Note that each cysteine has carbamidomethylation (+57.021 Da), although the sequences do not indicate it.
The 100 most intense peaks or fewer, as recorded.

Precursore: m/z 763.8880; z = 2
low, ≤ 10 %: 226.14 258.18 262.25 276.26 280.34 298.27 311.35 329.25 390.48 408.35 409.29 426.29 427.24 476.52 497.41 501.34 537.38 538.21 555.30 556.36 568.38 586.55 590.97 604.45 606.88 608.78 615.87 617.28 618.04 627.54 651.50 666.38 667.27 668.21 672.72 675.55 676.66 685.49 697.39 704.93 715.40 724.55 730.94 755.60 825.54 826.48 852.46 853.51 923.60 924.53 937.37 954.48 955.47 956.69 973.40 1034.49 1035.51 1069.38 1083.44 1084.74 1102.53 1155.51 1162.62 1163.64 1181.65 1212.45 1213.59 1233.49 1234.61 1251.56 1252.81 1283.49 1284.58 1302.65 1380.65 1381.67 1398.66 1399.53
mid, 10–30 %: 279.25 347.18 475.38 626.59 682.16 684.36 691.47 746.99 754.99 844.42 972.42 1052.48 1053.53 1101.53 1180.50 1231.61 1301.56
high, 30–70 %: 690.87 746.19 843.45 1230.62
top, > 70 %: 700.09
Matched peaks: 276.26 = y2 +EK | 347.18 = y3 +A | 475.38 = y4 +K | 604.45 = y5 +E | 675.55 = y6 +A | 746.19 = y7 +A | 843.45 = y8 +P | 972.42 = y9 +E | 1101.53 = y10 +E | 1230.62 = y11 +E | 1301.56 = y12 +A | 651.50 = y12²⁺ | 1398.66 = y13 +P | 700.09 = y13²⁺ | 226.14 = b2 +KP | 426.29 = b4 +AE | 555.30 = b5 +E | 684.36 = b6 +E | 852.46 = b8 +PA | 923.60 = b9 +A | 1052.48 = b10 +E | 1180.50 = b11 +K | 1251.56 = b12 +A | 626.59 = b12²⁺ | 258.18 = y2-H2O | 329.25 = y3-H2O | 954.48 = y9-H2O | 1083.44 = y10-H2O | 279.25 = b3-H2O | 408.35 = b4-H2O | 537.38 = b5-H2O | 666.38 = b6-H2O | 1034.49 = b10-H2O | 1035.51 = b10-NH3 | 1162.62 = b11-H2O | 690.87 = b13²⁺ or y13-H2O²⁺ | 754.99 = precursor-H2O²⁺ | 476.52 = y4 iso1 | 676.66 = y6 iso1 | 685.49 = b6 iso1 | 746.99 = y7 iso1 | 844.42 = y8 iso1 | 853.51 = b8 iso1 | 924.53 = b9 iso1 | 973.40 = y9 iso1 | 1053.53 = b10 iso1 | 1102.53 = y10 iso1 | 1181.65 = b11 iso1 | 1231.61 = y11 iso1 | 1302.65 = y12 iso1 | 1399.53 = y13 iso1
Best match: KPAEEEPAAEKAEK (confidence 0.99)
Formula: C65H107N17O25
Calculated mass: 1525.7624 Da
Mass error: -0.6 ppm
Bond coverage: 12 of 13
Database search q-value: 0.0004
Neutral mass: 1525.761 Da

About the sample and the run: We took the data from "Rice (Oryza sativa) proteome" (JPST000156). The sample originates from Oryza sativa. The sample: material: undifferentiated cultured cells; extract: tryptic digest. The digestion used trypsin. Spectra were acquired on LTQ Orbitrap. Fragment masses are of low resolution, good to about 0.5 m/z.